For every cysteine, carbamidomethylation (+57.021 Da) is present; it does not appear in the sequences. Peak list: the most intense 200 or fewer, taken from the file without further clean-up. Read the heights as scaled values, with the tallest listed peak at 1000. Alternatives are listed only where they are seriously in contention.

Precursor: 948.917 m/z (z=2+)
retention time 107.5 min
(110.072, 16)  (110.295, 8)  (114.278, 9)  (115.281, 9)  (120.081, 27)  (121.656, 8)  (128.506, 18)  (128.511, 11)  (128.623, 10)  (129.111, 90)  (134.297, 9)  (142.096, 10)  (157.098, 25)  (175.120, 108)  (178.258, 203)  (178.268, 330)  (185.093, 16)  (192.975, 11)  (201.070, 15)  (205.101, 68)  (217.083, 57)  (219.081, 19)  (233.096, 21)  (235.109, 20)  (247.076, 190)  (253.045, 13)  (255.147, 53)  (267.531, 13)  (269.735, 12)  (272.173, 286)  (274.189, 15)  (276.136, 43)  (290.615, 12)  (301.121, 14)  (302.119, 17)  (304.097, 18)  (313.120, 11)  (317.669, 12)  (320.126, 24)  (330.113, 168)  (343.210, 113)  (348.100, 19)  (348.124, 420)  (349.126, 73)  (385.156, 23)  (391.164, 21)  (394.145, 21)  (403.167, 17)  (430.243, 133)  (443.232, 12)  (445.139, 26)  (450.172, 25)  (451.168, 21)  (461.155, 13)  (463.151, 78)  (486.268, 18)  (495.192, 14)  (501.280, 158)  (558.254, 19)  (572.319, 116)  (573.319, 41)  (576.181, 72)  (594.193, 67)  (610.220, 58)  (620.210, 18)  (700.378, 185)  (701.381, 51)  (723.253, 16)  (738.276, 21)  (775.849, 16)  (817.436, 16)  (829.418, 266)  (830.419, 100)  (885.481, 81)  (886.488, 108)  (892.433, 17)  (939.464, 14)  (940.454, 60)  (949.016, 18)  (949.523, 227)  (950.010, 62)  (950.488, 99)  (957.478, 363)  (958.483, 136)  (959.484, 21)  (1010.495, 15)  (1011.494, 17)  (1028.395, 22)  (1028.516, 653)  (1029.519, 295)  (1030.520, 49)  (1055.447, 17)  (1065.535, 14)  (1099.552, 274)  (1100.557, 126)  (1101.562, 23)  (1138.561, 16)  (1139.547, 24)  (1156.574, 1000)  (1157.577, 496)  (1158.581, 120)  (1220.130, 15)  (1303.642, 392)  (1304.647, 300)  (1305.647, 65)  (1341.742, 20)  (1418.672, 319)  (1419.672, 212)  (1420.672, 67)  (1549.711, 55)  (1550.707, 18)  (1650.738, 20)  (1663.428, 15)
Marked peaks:
y1 +R: 175.120
y2 +P: 272.173
y3 +A: 343.210
y4 +S: 430.243
y5 +A: 501.280
y6 +A: 572.319
y7 +Q: 700.378
y8 +E: 829.418
y9 +Q: 957.478
y10 +A: 1028.516
y11 +A: 1099.552
y12 +G: 1156.574
y13 +F: 1303.642
y14 +D: 1418.672
y15 +M: 1549.711
b2 +MD: 247.076
b3 +T: 348.124
b5 +MD: 594.193
y2-NH3: 255.147
y9-H2O: 939.464
y9-NH3: 940.454
y10-NH3: 1011.494
y12-H2O: 1138.561
y12-NH3: 1139.547
b3-H2O: 330.113
b4-H2O: 461.155
b5-H2O: 576.181
b6-H2O: 723.253
a2: 219.081
a3: 320.126
int. TM-CO: 205.101
int. DT: 217.083
int. TM: 233.096
int. FGA: 276.136
int. DFGA: 391.164
int. MDF: 394.145
int. MDFG: 451.168
int. DTMD: 463.151
int. TMDF: 495.192
imm F: 120.081
b3 M+1: 349.126
y6 M+1: 573.319
y7 M+1: 701.381
y8 M+1: 830.419
y9 M+1: 958.483
y9 M+2: 959.484
y10 M+1: 1029.519
y10 M+2: 1030.520
y11 M+1: 1100.557
y11 M+2: 1101.562
y12 M+1: 1157.577
y12 M+2: 1158.581
y13 M+1: 1304.647
y13 M+2: 1305.647
y14 M+1: 1419.672
y14 M+2: 1420.672
y15 M+1: 1550.707
Proposed peptide: MDTMDFGAAQEQAASAPR, probability 99%
Elemental formula: C77H121N23O29S2 | Monoisotopic mass: 1895.8142 Da | Matched intensity: 80% | Bonds covered: 16 of 17 | Source protein: Monophenol monooxygenase protein (RHE_PD00076, Q8KIL0) | Position in protein: 483-500 | Order not shown by the fragments: M1-D2

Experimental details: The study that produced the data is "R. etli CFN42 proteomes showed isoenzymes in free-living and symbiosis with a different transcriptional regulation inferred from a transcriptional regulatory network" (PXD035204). Sample from Rhizobium etli CFN 42. Recorded for this sample: strain: CFN42; material: bacteroids from root nodules; setting: symbiosis with Phaseolus vulgaris; time: 18 days post-inoculation. The proteins were cleaved with trypsin. The instrument in this experiment was LTQ; ions were fragmented by HCD.